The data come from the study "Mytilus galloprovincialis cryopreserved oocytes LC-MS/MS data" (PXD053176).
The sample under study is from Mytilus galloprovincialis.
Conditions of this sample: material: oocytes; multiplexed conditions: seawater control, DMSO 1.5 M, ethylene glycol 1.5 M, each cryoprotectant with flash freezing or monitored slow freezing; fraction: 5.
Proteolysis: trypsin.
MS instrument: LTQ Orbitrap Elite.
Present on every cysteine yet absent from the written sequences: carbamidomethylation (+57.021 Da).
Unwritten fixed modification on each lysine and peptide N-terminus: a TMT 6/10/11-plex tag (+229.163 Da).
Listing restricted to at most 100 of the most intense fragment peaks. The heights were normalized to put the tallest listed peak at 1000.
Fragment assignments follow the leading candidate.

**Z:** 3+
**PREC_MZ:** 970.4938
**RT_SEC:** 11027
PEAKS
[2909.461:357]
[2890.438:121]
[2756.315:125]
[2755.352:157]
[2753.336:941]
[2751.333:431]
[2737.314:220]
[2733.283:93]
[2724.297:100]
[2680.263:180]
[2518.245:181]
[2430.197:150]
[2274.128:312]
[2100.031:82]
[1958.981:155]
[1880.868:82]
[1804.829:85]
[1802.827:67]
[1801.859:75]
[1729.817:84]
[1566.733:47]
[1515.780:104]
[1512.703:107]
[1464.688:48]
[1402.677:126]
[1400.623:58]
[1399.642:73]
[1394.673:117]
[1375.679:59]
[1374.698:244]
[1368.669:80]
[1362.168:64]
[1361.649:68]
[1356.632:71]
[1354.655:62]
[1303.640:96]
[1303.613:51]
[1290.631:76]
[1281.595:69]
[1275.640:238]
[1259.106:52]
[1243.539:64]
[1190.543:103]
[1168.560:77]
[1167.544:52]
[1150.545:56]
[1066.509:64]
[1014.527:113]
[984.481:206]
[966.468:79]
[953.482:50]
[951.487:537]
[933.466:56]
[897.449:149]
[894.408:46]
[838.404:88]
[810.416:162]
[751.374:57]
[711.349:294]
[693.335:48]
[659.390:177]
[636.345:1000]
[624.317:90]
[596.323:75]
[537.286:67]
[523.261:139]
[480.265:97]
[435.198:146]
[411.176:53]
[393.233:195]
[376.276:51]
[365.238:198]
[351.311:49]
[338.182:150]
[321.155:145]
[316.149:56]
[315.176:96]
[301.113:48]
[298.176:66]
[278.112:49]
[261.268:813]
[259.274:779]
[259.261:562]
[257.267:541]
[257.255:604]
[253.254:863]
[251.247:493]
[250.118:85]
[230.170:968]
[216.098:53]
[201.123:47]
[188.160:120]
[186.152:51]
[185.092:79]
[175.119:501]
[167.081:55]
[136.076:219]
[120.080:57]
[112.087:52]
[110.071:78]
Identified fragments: nothing assigned
Candidate: unidentified
Measured neutral mass: 2908.460 Da